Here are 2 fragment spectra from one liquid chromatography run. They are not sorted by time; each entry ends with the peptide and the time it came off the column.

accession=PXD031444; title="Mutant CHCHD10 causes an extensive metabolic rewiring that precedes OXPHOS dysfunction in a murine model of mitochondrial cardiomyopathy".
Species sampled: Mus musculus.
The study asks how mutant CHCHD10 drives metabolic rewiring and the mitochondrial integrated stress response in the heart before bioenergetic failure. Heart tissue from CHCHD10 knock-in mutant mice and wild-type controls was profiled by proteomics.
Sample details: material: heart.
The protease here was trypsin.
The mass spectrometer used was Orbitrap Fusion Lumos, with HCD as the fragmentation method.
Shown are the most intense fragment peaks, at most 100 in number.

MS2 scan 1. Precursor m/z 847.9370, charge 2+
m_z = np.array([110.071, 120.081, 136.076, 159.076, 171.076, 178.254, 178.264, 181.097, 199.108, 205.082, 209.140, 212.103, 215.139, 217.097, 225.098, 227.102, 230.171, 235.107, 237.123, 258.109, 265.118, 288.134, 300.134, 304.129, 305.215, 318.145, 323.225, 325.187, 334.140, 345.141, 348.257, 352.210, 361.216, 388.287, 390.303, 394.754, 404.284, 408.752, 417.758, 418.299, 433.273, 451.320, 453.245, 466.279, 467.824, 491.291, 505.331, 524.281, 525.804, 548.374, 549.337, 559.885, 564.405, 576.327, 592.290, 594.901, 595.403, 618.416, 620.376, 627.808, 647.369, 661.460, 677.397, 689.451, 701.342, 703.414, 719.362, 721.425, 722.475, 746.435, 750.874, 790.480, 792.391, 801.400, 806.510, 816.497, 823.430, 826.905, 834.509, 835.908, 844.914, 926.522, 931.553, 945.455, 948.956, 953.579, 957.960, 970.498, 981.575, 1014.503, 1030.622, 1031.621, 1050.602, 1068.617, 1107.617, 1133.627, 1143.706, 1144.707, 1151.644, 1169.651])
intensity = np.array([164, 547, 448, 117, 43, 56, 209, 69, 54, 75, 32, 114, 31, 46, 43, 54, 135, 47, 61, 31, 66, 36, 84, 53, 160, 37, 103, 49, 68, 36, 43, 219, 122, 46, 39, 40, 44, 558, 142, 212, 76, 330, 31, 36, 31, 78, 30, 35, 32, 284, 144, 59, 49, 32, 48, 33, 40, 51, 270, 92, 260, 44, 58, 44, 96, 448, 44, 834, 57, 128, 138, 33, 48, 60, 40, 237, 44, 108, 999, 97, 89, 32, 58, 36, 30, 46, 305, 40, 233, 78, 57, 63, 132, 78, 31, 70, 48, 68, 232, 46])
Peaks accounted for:
y2 205.08
b1 418.30
b2 549.34
b3 620.38
b4 721.43
b5 834.51
b6 981.58
b7 1068.62
b8 1169.65
y4-H2O 345.14
b4-H2O 703.41
b5-H2O 816.50
b7-H2O 1050.60
b8-H2O 1151.64
a1 390.30
a5 806.51
a6 953.58
AS internal 159.08
TL internal 215.14
FS-H2O internal 217.10
FS internal 235.11
TY-CO internal 237.12
TY internal 265.12
Imm-F 120.08
Imm-Y 136.08
whole tag 305.22
Peptide call: [TMTpro]-LMATLFSTYASAD (prob. 99%)
Eluted at 113.5 min

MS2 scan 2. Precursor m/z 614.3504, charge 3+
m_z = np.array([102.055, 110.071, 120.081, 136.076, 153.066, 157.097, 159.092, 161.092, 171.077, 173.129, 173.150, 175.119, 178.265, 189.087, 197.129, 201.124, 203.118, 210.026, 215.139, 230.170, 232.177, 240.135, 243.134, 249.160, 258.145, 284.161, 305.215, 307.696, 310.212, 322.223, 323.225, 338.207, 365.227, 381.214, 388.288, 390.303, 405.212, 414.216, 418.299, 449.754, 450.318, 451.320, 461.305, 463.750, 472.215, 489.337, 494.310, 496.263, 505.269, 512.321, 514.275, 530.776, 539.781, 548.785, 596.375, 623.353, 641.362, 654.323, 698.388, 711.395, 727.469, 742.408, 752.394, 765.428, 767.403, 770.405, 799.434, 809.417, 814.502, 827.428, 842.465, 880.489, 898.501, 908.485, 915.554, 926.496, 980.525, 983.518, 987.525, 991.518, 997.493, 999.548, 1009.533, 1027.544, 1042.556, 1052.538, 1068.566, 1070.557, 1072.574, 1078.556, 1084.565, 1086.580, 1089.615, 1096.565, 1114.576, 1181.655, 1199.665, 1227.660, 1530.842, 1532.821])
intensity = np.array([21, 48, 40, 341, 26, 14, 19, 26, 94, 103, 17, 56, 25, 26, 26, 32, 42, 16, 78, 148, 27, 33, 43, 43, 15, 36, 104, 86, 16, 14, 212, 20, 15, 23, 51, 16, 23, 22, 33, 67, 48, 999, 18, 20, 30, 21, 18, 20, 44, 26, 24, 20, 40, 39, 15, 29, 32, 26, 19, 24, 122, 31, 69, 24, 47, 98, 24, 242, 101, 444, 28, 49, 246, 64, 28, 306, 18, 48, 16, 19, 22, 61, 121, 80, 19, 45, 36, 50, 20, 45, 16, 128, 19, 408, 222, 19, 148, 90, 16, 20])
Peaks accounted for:
y1 451.32
y2^2 307.70
y3 727.47
y4 814.50
y5 915.55
b2 243.13
b4 512.32
b5 641.36
b6 770.41
b7 827.43
b7^2 414.22
b8 926.50
b8^2 463.75
b9 1027.54
b9^2 514.28
b10 1114.58
b11 1227.66
y2-H2O 596.38
b3-H2O 338.21
b4-H2O 494.31
b5-H2O 623.35
b6-H2O 752.39
b7-H2O 809.42
b7-H2O^2 405.21
b8-H2O 908.49
b9-H2O 1009.53
b9-H2O^2 505.27
b10-H2O 1096.57
b10-H2O^2 548.79
a1 102.06
a2 215.14
a6 742.41
a7 799.43
a8 898.50
a9 999.55
a10 1086.58
a11 1199.67
GV internal 157.10
TS-CO internal 161.09
TS-H2O internal 171.08
VT-CO internal 173.13
TS internal 189.09
VT internal 201.12
GVT-H2O internal 240.14
GVT internal 258.15
REEG internal 472.22
Imm-Y 136.08
whole tag 305.22
Peptide call: ELIREEGVTSLYK[TMTpro] (prob. 99%)
Eluted at 47.8 min